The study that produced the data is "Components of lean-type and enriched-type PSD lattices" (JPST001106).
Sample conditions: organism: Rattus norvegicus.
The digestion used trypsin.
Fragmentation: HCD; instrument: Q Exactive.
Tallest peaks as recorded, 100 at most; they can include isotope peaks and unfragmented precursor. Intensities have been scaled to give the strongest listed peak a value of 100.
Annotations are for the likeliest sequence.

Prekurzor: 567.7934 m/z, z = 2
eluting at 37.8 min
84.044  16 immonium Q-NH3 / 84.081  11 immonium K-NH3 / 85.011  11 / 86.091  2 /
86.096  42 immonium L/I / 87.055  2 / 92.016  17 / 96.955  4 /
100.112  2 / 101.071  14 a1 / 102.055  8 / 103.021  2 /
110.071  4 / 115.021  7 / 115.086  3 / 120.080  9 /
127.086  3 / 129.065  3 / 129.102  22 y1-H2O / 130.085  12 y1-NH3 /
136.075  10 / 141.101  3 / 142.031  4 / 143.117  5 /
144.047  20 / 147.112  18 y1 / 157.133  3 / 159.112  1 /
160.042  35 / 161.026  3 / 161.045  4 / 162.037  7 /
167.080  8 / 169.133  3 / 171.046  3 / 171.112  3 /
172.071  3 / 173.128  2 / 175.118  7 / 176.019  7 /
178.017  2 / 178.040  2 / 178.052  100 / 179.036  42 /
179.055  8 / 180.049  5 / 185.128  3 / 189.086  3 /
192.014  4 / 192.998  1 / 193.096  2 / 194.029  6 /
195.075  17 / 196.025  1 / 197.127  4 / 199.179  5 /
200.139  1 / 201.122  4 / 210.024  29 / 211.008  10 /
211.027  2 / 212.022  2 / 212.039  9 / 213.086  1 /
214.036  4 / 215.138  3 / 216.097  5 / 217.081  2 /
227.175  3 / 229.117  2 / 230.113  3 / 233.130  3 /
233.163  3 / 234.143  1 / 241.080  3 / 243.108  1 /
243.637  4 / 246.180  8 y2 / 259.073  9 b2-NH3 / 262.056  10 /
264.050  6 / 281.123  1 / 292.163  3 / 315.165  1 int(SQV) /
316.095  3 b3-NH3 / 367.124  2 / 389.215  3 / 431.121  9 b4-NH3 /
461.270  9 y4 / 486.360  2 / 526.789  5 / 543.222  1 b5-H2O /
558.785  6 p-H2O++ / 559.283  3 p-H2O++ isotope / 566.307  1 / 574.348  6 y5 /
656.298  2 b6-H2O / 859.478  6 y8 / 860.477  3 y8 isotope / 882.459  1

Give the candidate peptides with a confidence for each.
QM[Oxidation]GDILSQVK [99%]

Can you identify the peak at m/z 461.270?
m/z 461.270 is identified as y4, representing the last 4 residues (SQVK), charge 1+.

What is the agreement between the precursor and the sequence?
The expected m/z is 567.7948, making the error -2.5 ppm.

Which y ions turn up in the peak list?
y1, y2, y4, y5 and y8.

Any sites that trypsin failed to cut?
No missed cleavages.